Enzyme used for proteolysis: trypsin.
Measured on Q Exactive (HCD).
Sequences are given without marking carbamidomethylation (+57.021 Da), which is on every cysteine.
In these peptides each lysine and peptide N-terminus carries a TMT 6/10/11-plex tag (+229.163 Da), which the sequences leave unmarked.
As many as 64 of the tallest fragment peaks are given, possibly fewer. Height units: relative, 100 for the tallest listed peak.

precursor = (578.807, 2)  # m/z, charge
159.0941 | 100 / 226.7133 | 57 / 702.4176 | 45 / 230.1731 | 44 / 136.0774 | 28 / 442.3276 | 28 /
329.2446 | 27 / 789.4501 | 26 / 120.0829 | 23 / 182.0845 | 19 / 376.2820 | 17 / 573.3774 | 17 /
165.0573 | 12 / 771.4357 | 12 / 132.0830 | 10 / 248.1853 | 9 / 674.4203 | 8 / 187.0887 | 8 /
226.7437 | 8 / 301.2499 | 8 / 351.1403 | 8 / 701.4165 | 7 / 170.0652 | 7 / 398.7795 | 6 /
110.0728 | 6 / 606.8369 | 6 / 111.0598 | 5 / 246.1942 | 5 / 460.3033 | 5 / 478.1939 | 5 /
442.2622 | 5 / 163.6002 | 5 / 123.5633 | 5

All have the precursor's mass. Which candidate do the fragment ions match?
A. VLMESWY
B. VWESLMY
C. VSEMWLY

A

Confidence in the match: very strong, 99%
Labelled peaks:
| m/z | ion |
|---|---|
| 159.0941 | immonium W |
| 702.4176 | b4 |
| 230.1731 | tag ion |
| 136.0774 | immonium Y |
| 442.3276 | b2 |
| 329.2446 | b1 |
| 789.4501 | b5 |
| 182.0845 | y1 |
| 573.3774 | b3 |
| 771.4357 | b5-18 |
| 674.4203 | a4 |
| 301.2499 | a1 |